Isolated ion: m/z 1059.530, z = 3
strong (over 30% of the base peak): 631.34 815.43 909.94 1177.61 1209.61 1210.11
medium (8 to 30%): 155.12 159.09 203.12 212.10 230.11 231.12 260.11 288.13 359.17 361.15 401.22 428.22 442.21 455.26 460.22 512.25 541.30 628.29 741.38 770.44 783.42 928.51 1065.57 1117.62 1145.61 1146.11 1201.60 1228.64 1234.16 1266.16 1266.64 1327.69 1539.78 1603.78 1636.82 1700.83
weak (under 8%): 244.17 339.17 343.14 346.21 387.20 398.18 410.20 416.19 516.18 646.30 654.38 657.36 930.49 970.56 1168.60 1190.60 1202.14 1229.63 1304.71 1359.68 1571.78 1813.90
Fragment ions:
346.21	y3
631.34	y6
815.43	y8
928.51	y9
1065.57	y10
1228.64	y11
1209.61	y22++
1266.16	y23++
231.12	b2
359.17	b3
460.22	b4
646.30	b5
1700.83	y15-CH4SO
1177.61	y22-CH4SO++
1234.16	y23-CH4SO++
442.21	b4-H2O
628.29	b5-H2O
741.38	b6-H2O
203.12	a2
343.14	internal-MQT-H2O
361.15	internal-MQT
398.18	internal-QTW-H2O
401.22	internal-TWL
416.19	internal-QTW
428.22	internal-PASTA
541.30	internal-PASTAL
159.09	imm(W)
1210.11	y22++ isotope
Sequence: VMQTWLPASTALLEM[Oxidation]M[Oxidation]IYHLPSPSTAQK
Chance of being right: 0.90
Mods: oxidation on M15 and oxidation on M16
Monoisotopic mass: 3175.5756 Da
Share of listed intensity explained: 62%
Backbone bonds with an ion: 11 of 27
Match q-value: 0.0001
From protein: Elongation factor 2 (LOC101254320, A0A3Q7HMR2)
Protein positions: 321-348
Species: Solanum lycopersicum
Precursor neutral mass: 3175.568 Da
Residues the ladder does not order: V1-M2, P7-I17, P21-S22, P23-T25, A26-K28

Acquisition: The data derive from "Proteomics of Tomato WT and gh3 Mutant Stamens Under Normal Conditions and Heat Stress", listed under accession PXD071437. The biological source of the sample is Solanum lycopersicum. Experimental condition: strain: Micro-Tom; material: stamens from 10 mm floral buds. The digesting enzyme was trypsin. The mass spectrometer used for acquisition was Q Exactive.